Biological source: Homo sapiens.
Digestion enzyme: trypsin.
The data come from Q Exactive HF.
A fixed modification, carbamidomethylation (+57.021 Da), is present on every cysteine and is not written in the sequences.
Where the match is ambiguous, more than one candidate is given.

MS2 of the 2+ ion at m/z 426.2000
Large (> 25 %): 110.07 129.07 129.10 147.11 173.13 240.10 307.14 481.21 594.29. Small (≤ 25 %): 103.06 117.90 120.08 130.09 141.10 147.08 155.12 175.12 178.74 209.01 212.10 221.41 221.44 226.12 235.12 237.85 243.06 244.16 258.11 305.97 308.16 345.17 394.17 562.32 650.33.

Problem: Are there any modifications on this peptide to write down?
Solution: Negative.

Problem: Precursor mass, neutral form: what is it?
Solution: Computed: 850.385 Da. Method: (m/z − 1.00728) × 2.

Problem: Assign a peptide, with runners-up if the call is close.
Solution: EQLSSCK (almost certain, 99%)

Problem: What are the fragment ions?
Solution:
- y1 +K, 147.11
- y2 +C, 307.14
- y3 +S, 394.17
- y4 +S, 481.21
- y5 +L, 594.29
- b2 +EQ, 258.11
- y1-H2O, 129.10
- y1-NH3, 130.09
- b2-H2O, 240.10